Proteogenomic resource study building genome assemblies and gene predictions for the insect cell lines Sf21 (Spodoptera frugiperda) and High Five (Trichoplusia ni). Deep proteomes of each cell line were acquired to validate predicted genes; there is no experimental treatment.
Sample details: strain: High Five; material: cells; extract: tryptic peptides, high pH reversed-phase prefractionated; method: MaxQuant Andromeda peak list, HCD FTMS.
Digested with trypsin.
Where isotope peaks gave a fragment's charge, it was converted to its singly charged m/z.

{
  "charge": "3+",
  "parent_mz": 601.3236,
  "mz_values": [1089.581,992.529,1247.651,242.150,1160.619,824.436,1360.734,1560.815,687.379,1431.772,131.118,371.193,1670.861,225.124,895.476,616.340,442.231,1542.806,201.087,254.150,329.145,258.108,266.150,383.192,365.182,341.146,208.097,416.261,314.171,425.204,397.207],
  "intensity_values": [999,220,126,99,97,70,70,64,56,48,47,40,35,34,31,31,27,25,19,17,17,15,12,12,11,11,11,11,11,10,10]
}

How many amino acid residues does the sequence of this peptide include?
Peptide length = 18 residues.

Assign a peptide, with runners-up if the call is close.
LQEALSAPPAHAAEAVAR [confident]

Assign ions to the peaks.
y11 at 1089.58 | y10 at 992.53 | y13 at 1247.65 | b2 at 242.15 | y12 at 1160.62 | y8 at 824.44 | y14 at 1360.73 | y16 at 1560.82 | y7 at 687.38 | y15 at 1431.77 | b3 at 371.19 | y17-H2O at 1670.86 | b2-NH3 at 225.12 | y9 at 895.48 | y6 at 616.34 | b4 at 442.23 | y16-H2O at 1542.81 | internal EA at 201.09 | internal QEA at 329.15 | internal QE at 258.11 | internal APP at 266.15 | y4 at 416.26 | internal EAL at 314.17 | b4-NH3 at 425.20

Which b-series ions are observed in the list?
b2, b3 and b4.

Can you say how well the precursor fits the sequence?
Error +0.4 ppm vs. calculated m/z 601.3234.